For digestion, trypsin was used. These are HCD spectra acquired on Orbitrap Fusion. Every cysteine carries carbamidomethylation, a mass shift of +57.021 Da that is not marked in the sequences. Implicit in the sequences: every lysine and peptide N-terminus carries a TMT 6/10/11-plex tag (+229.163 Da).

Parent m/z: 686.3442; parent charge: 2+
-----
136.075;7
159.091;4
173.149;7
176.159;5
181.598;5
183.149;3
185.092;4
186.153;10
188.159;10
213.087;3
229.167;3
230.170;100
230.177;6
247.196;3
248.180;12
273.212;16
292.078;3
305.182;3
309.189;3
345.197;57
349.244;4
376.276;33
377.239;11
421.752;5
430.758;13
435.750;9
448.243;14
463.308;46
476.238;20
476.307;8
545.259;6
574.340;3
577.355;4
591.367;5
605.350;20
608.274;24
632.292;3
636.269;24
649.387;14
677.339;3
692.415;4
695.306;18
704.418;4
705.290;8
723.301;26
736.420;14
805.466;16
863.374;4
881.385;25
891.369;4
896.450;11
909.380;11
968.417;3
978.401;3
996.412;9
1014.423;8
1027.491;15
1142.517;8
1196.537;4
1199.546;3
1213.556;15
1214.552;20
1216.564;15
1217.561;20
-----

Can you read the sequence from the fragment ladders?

For precursor m/z 686.3442 and charge 2+: neutral mass 1370.674 Da.

y series from the C-terminal end, starting value H2O + H+ (19.018):
y1 376.276: +357.258 = K(+229.16)
y2 463.308: +87.032 = S
y3 649.387: +186.079 = W
y4 736.420: +87.033 = S
y5 896.450: +160.030 = C(+57.02)
y6 1027.491: +131.041 = M
Spacing between the final y ion and MH+: 344.19 = D with the terminal +229.16

The b series goes from the N-terminus, and its starting value is a proton (1.007):
b1 345.197: +344.190 = D with the terminal +229.16
b2 476.238: +131.041 = M
b3 636.269: +160.031 = C(+57.02)
b4 723.301: +87.032 = S
b5 909.380: +186.079 = W
b6 996.412: +87.032 = S
How far from the last b ion to MH+ minus water? 357.26 = K(+229.16)

Spectrum assigned to DMCSWSK (calc. 1370.673 Da).

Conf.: almost certain, 99%
Peak identities: tag ion at 230.170 | b1 at 345.197 | y2 at 463.308 | y1 at 376.276 | b4 at 723.301 | a5 at 881.385 | b3 at 636.269 | a3 at 608.274 | b2 at 476.238 | a4 at 695.306 | y6 at 1027.491 | y4 at 736.420 | a2 at 448.243 | y3 at 649.387 | b5 at 909.380 | y5 at 896.450 | b6 at 996.412 | b4-H2O at 705.290 | b5-H2O at 891.369 | immonium W at 159.091 | a6 at 968.417 | int MC at 292.078 | precursor-H2O(2+) at 677.339 | b6-H2O at 978.401